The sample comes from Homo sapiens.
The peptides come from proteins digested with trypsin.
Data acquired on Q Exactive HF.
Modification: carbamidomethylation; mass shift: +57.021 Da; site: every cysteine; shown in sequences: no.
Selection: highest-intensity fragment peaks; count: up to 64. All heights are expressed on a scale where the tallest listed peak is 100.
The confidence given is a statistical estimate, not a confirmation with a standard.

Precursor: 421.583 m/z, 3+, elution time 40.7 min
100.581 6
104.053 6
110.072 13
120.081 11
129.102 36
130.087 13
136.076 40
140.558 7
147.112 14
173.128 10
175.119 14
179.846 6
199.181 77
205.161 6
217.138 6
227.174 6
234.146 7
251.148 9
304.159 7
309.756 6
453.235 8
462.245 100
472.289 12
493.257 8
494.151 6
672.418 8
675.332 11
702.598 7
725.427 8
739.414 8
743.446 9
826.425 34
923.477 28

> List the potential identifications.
{"LILPSEKFTSK": "99%"}

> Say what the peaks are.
[(120.081, "immonium F"), (129.102, "y1-H2O"), (130.087, "y1-NH3"), (147.112, "y1"), (199.181, "a2"), (227.174, "b2"), (234.146, "y2"), (453.235, "y8-H2O++"), (462.245, "y8++"), (826.425, "y7"), (923.477, "y8")]

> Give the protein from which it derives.
von Willebrand factor A domain-containing protein 8 (VWA8, A3KMH1), residues 1205 to 1215.

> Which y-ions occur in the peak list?
y1, y2, y7 and y8.

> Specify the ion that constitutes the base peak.
The annotation at m/z 462.245 is y8++, which stands for the last 8 residues (PSEKFTSK), charge 2+.